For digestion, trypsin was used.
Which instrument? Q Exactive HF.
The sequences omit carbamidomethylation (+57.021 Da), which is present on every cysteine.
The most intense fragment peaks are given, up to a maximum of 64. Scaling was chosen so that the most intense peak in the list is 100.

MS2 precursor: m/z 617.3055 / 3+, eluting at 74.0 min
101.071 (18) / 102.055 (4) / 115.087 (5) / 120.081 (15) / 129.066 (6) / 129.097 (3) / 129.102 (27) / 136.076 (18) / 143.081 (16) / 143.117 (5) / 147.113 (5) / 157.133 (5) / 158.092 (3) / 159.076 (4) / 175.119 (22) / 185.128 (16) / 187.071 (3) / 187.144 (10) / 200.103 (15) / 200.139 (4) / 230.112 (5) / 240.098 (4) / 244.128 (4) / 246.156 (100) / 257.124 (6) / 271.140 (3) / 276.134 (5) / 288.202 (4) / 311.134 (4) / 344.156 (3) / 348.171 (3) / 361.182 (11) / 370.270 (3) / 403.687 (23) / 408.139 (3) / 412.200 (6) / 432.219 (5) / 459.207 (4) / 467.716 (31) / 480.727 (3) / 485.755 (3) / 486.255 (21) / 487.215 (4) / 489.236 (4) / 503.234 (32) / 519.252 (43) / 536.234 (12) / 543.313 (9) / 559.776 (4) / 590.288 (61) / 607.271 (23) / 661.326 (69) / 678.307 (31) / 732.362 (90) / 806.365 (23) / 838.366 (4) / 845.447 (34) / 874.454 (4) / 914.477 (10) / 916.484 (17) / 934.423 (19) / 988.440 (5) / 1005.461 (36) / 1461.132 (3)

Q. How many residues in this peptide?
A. Length: 18 residues.

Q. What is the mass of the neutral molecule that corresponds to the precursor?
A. Neutral mass = 3 × (m/z − 1.00728) = 1848.895 Da.

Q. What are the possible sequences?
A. KDYEAAQQALAAASADAR
Confidence in the match: very high, 99%
Other possibilities: none

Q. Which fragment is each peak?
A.
101.071 Q immonium
102.055 E immonium
115.087 int AA-CO
136.076 Y immonium
143.081 int AA
157.133 int AL-CO
158.092 y1-NH3
159.076 int AS
175.119 y1
185.128 int AL
187.071 int AD
200.103 int AQ
230.112 int AAS
244.128 b2
246.156 y2
257.124 int QQ
271.140 int AAQ
344.156 y3-NH3
361.182 y3
403.687 b7++
408.139 int DYE
432.219 y4
459.207 b8-NH3++
467.716 b8++
503.234 b9++
519.252 y5
536.234 b4
559.776 b10++
590.288 y6
607.271 b5
661.326 y7
678.307 b6
732.362 y8
806.365 b7
845.447 y9
916.484 y10
934.423 b8
988.440 b9-NH3
1005.461 b9

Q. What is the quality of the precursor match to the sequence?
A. With a calculated m/z of 617.3061, the error comes to -1.0 ppm.

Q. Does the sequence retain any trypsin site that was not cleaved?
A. Uncut after K1; total 1.